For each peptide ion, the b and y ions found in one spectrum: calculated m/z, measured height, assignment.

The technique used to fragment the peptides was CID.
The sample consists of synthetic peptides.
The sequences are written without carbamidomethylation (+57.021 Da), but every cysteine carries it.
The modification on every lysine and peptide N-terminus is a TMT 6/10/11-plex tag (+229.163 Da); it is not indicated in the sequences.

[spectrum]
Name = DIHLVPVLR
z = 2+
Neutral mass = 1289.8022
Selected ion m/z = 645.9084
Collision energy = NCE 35
         m/z       I(rel)   annotation
     288.203           50           y2
     345.197          830           b1
     354.716           80         b4++
     387.271           10           y3
     404.250          110         b5++
     417.271           30         y7++
     452.776           20         b6++
     458.281          410           b2
     473.813           70         y8++
     484.324          580           y4
     502.311          150         b7++
     558.853           70         b8++
     583.393          330           y5
     595.340          410           b3
     696.477          400           y6
     708.424          600           b4
     807.493         1000           b5
     833.536          760           y7
     904.545           20           b6
     946.620          580           y8
    1003.614          100           b7
    1116.698          210           b8

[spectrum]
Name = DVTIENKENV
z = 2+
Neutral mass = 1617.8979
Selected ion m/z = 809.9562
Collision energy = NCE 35
         m/z       I(rel)   annotation
     345.197          200           b1
     444.266          120           b2
     545.313          190           b3
     629.874          210         b7++
     637.861          100         y9++
     658.397          120           b4
     694.395          420         b8++
     718.430           80           y4
     751.417         1000         b9++
     787.440          340           b5
     832.473          210           y5
     901.483           50           b6
     961.515          220           y6
    1074.599          130           y7
    1175.647          230           y8
    1274.715          140           y9

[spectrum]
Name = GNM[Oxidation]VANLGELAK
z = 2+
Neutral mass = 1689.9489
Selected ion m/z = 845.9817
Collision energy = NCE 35
         m/z       I(rel)   annotation
     287.192           50           b1
     376.276         1000           y1
     401.235          100           b2
     430.276           50         y6++
     447.313          450           y2
     522.816           50         y8++
     548.270          200           b3
     560.397          550           y3
     647.338          150           b4
     689.440          200           y4
     702.890          100        y11++
     718.376          150           b5
     746.461          600           y5
     859.545          250           y6
     945.503          250           b7
     973.588          300           y7
    1002.524          100           b8
    1044.625          350           y8
    1131.567          300           b9
    1143.693          250           y9
    1244.651          200          b10
    1315.688          200          b11